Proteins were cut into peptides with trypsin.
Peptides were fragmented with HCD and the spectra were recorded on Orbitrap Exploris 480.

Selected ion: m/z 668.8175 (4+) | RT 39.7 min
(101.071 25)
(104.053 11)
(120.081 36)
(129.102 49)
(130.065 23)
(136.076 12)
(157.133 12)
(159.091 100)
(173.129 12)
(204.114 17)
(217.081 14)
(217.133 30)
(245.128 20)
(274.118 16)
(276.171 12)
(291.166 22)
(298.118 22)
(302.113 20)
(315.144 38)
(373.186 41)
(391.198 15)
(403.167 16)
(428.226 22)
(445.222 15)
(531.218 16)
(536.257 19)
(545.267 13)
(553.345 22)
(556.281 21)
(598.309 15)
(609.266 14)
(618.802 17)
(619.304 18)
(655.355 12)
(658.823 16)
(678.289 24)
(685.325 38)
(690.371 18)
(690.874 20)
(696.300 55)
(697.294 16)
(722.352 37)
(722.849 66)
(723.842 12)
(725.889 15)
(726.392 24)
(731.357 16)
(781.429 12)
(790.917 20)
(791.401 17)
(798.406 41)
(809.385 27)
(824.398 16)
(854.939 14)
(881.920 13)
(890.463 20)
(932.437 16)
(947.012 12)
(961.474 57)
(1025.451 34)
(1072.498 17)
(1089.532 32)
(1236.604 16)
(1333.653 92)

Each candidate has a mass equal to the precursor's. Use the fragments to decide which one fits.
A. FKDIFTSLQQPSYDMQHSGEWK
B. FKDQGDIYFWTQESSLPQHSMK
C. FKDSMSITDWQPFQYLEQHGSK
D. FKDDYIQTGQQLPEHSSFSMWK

C. Series b and y, matched ions: 2 for A, 2 for B, 22 for C and 3 for D.

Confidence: 99%
What each peak is:
- W immonium, 159.091
- y11, 1333.653
- y12-NH3++, 722.849
- y8, 961.474
- b6, 696.300
- y1-H2O, 129.102
- y7, 798.406
- b3-H2O, 373.186
- y6, 685.325
- internal-WQ, 315.144
- y12-H2O++, 722.352
- F immonium, 120.081
- b9, 1025.451
- y9, 1089.532
- internal-PF-CO, 217.133
- b7, 809.385
- Q immonium, 101.071
- b6-H2O, 678.289
- y3, 291.166
- y4, 428.226
- y5, 556.281
- internal-PF, 245.128
- internal-DW, 302.113
- y9-H2O++, 536.257
- y10++ isotope, 619.304
- y10++, 618.802
- y9-NH3, 1072.498
- y12++, 731.357
- y15++, 932.437
- y10, 1236.604
- internal-TDWQ, 531.218
- y11-NH3++, 658.823
- y13++, 824.398
- internal-DW-CO, 274.118
- b3, 391.198
- y11+++, 445.222
- internal-TD, 217.081
- b5, 609.266
- y9++, 545.267
- y14++, 881.920
- b2, 276.171
- Y immonium, 136.076
- M immonium, 104.053